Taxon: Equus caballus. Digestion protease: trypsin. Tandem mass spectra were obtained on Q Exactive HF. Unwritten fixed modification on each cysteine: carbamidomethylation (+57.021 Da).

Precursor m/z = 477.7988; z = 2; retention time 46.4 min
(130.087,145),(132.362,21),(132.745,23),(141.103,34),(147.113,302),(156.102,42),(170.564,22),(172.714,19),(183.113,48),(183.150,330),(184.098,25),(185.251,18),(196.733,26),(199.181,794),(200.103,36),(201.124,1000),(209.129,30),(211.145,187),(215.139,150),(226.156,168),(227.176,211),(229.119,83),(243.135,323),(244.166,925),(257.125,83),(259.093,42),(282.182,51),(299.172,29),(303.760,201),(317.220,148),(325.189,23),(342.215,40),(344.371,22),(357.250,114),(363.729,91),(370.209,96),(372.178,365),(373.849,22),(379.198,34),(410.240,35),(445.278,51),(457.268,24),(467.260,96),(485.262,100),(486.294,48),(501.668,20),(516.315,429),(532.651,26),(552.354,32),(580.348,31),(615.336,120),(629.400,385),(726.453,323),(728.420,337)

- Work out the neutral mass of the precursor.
  953.583 Da, calculated as (m/z − 1.00728) × 2.

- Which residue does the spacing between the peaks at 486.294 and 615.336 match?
  The match is glutamate (E): gap 129.042, residue mass 129.043.

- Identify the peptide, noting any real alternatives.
  IIIEELPK
Conf.: near certain
Next best: n/a

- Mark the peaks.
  [(147.113, "y1"), (244.166, "y2"), (357.250, "y3"), (486.294, "y4"), (615.336, "y5"), (728.420, "y6"), (227.176, "b2"), (130.087, "y1-NH3"), (226.156, "y2-H2O"), (199.181, "a2"), (372.178, "int. IEE"), (485.262, "int. IIEE")]

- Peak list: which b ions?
  b2.

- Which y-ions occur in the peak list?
  y1, y2, y3, y4, y5 and y6.

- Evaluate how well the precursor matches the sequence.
  theoretical_mz=477.7971; error=+3.5 ppm.

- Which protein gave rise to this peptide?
  Collagen triple helix repeat containing 1 (CTHRC1, A0A9L0RUN0), residues 237 to 244.